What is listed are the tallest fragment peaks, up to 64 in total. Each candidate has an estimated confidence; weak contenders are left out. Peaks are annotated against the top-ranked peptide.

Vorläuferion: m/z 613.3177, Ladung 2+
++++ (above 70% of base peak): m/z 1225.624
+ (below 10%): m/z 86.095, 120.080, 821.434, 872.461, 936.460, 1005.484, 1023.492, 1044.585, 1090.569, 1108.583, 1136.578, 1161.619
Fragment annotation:
- b6, 821.434
- b7, 936.460
- b8, 1023.492
- b9, 1136.578
- b7-CH4SO, 872.461
- b8-H2O, 1005.484
- a9, 1108.583
- precursor, 1225.624
- immonium L/I, 86.095
- immonium F, 120.080
Call: RM(ox)KEFLDSLA [0.90]
Modified residues: oxidation on M2
Precursor error: +2.9 ppm
Cleavages seen: 4 of 9
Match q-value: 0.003
Protein match: Transcriptional regulator QRICH1 (QRICH1, Q2TAL8)
Residues: 26-35
Protein's organism: Homo sapiens
Precursor neutral mass: 1224.621 Da

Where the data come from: The biological material was derived from Homo sapiens. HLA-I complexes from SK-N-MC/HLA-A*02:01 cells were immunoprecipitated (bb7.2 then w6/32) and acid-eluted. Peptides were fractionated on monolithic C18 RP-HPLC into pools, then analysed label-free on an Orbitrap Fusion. The sample: run type: fraction series; strain: SK-N-MC expressing HLA-A*02:01; material: cells; health: Ewing sarcoma; treatment: untreated; extract: HLA class I peptides (bb7.2 immunoprecipitation); fraction: 5. Digestion enzyme: none used. Mass spectrometer: Orbitrap Fusion.